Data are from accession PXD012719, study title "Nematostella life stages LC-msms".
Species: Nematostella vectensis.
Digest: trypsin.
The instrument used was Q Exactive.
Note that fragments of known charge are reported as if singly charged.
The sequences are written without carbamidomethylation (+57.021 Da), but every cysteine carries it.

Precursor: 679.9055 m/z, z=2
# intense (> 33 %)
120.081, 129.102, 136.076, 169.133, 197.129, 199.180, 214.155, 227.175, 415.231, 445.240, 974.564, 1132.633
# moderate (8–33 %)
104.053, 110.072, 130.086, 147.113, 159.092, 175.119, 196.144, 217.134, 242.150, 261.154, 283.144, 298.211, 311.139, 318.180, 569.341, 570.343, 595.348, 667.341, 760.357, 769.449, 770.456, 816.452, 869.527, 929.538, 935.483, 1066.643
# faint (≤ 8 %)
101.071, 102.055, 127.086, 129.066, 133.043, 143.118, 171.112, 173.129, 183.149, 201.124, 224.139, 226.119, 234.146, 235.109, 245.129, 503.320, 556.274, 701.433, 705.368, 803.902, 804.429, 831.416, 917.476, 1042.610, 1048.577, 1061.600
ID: LIASPFVQSLGVK
Reliability: good
PTMs: none
Elemental formula: C64H107N15O17
Calculated monoisotopic mass: 1357.7969 Da
Error: -0.4 ppm
Share of listed intensity explained: 37%
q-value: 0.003
Taxon: Nematostella vectensis
Order not shown by the fragments: P5-Q8, S9-V12
Fragment annotation:
- Q immonium, 101.071
- F immonium, 120.081
- y1-18, 129.102
- y1-17, 130.086
- y1, 147.113
- a2, 199.180
- b2, 227.175
- b3, 298.211
- y5, 503.320
- y9, 974.564
- y10, 1061.600
- y11, 1132.633